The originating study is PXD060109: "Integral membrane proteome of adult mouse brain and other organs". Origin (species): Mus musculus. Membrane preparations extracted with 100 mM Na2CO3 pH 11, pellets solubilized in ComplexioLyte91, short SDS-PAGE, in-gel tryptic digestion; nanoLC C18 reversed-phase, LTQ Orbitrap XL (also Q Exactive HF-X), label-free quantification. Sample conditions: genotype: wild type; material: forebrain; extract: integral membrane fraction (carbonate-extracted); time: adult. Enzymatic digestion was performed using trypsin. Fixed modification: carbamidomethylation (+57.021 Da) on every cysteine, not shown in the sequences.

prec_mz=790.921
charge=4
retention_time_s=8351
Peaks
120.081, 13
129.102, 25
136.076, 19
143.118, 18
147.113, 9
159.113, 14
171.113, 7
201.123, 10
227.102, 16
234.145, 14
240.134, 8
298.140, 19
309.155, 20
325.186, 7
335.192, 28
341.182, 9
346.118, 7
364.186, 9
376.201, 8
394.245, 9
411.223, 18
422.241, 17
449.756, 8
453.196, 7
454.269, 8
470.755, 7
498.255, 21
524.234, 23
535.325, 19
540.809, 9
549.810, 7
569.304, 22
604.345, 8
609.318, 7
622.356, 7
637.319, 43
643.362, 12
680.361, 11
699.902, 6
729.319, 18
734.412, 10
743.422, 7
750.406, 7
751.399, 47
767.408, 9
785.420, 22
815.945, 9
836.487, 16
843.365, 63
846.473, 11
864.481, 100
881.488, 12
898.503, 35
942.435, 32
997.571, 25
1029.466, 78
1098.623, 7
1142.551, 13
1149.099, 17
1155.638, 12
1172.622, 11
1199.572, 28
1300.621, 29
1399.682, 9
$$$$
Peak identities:
m/z 147.113: y1
m/z 234.145: y2
m/z 335.192: y3
m/z 498.255: y4
m/z 729.319: y6
m/z 843.365: y7
m/z 942.435: y8
m/z 1029.466: y9
m/z 1142.551: y10
m/z 1199.572: y11
m/z 1300.621: y12
m/z 1399.682: y13
m/z 1149.099: y21^2
m/z 454.269: b4
m/z 680.361: b6
m/z 751.399: b7
m/z 376.201: b7^2
m/z 864.481: b8
m/z 1172.622: b11
m/z 643.362: b12^2
m/z 699.902: b13^2
m/z 743.422: b14^2
m/z 881.488: b16^2
m/z 129.102: y1-H2O
m/z 846.473: b8-H2O
m/z 734.412: b14-H2O^2
m/z 815.945: b15-H2O^2
m/z 836.487: a8
m/z 143.118: internal GI-CO
m/z 171.113: internal GI
m/z 201.123: internal LS
m/z 227.102: internal PE
m/z 298.140: internal PEA
m/z 309.155: internal PPN
m/z 325.186: internal PNI
m/z 346.118: internal NCA
m/z 364.186: internal LSY
m/z 411.223: internal PEAI
m/z 422.241: internal IPPN
m/z 453.196: internal PEPE
m/z 524.234: internal PEPEA
m/z 535.325: internal PPNIL
m/z 622.356: internal PPNILS
m/z 637.319: internal PEPEAI
m/z 136.076: Imm-Y
Peptide call: KVPEPEAIPPNILSYLVTGISVNCAYTSK
Confidence: 0.99
Modified residues: only the fixed ones; Calculated mass: 3159.6526 Da; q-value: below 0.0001; Source protein: Plasma membrane calcium-transporting ATPase 1 (Atp2b1, G5E829); Position in protein: 499-527; Measured neutral mass: 3159.655 Da; Residues whose order the peaks leave open: K1-E4, P5-E6, P9-N11, Y15-L16, C24-A25